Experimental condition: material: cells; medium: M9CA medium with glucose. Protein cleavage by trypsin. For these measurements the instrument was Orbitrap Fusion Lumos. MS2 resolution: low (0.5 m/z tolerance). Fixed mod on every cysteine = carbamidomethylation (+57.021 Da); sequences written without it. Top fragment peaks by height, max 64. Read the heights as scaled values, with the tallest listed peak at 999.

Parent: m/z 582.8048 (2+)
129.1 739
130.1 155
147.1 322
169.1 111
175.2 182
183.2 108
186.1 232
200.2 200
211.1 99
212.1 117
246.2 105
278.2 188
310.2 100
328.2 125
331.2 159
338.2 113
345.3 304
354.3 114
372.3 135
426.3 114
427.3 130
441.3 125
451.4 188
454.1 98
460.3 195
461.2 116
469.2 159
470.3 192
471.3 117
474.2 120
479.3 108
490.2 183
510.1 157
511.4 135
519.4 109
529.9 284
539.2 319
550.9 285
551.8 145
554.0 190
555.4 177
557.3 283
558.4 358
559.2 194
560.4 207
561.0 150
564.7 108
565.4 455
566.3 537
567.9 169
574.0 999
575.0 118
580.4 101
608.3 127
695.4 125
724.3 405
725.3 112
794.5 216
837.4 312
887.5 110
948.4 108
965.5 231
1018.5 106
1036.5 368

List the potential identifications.
KAQLGSNSTMK
Probability correct: 99%

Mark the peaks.
574.0 = p-H2O++, 129.1 = y1-H2O, 724.3 = y7, 1036.5 = y10, 147.1 = y1, 837.4 = y8, 965.5 = y9, 200.2 = b2, 470.3 = a5, 278.2 = y2, 328.2 = b3, 441.3 = b4, 725.3 = y7 M+1, 887.5 = b9, 948.4 = y9-NH3, 183.2 = b2-NH3, 1018.5 = b10, 580.4 = y5, 310.2 = b3-H2O

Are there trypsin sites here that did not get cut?
1 skipped, after K1.

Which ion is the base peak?
The annotation at m/z 574.0 is p-H2O++, which stands for the whole peptide after loss of water.

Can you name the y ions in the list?
y1, y2, y5, y7, y8, y9 and y10.